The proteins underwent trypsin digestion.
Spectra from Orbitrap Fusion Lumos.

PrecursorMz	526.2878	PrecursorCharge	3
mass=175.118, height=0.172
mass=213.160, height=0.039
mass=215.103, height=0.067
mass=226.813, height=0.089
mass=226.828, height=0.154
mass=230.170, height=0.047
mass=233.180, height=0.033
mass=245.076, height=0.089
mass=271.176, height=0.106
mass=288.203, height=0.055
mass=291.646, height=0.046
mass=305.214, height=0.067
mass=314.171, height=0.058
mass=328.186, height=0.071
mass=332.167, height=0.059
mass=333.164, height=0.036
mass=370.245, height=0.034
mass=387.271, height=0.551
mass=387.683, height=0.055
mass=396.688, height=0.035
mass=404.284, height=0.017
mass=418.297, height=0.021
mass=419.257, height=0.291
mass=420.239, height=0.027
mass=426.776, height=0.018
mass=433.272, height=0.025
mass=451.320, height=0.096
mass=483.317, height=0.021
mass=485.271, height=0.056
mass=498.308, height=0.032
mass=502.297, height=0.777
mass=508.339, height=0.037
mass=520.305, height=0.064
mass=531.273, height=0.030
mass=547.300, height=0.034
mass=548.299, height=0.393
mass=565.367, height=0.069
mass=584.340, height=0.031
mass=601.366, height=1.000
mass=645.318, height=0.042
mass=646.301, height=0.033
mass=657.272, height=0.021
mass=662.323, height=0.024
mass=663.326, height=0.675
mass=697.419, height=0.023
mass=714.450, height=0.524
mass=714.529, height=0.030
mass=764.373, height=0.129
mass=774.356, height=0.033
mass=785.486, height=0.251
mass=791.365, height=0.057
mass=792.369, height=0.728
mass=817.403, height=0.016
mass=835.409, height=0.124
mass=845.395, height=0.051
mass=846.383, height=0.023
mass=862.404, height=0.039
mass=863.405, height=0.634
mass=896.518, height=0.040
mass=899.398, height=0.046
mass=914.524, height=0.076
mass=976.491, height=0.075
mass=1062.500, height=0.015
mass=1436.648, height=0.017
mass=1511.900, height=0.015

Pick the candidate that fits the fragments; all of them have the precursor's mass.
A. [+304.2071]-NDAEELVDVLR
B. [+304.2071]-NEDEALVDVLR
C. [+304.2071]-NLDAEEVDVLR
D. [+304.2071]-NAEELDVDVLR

B = [+304.2071]-NEDEALVDVLR.

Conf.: near certain, 99%
Peak annotations:
mz,ion
175.118,y1
288.203,y2
387.271,y3
502.297,y4
601.366,y5
714.450,y6
785.486,y7
914.524,y8
419.257,b1
548.299,b2
663.326,b3
792.369,b4
863.405,b5
976.491,b6
271.176,y2-NH3
370.245,y3-NH3
485.271,y4-NH3
584.340,y5-NH3
697.419,y6-NH3
896.518,y8-H2O
531.273,b2-NH3
645.318,b3-H2O
646.301,b3-NH3
774.356,b4-H2O
845.395,b5-H2O
846.383,b5-NH3
520.305,a2
764.373,a4
835.409,a5
213.160,internal LV
215.103,internal VD
245.076,internal ED
314.171,internal EAL
328.186,internal LVD
305.214,tag ion